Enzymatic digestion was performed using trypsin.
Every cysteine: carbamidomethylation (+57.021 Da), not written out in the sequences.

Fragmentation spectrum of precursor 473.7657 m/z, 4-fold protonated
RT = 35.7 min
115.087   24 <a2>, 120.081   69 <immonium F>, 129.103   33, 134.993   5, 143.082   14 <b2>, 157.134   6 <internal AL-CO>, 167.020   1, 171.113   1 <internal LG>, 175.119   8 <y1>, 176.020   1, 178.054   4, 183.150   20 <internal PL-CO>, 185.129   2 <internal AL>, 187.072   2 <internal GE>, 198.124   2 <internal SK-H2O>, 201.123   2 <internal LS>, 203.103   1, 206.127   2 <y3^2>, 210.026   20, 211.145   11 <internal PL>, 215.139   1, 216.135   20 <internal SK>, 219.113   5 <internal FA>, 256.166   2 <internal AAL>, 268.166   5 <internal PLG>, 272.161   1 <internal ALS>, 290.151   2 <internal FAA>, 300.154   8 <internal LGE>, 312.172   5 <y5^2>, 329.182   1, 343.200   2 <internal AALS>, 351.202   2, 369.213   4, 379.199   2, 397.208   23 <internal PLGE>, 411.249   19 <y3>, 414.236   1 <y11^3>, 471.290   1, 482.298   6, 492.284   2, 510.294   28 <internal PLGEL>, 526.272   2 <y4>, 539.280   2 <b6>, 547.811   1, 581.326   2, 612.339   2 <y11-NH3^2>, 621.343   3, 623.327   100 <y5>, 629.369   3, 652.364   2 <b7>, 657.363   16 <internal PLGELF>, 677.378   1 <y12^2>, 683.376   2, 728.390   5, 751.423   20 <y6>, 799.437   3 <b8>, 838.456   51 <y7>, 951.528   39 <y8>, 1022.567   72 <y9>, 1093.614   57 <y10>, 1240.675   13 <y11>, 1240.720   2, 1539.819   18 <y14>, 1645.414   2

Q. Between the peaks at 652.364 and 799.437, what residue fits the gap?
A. For a gap of 147.073, the match is phenylalanine (F), with residue mass 147.068.

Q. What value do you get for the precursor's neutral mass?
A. Using (m/z − 1.00728) × 4, the mass is 1891.034 Da.

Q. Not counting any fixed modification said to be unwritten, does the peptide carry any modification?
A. No.

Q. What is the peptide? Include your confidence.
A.
- AAPLGELFAALSKPDVHR | 99%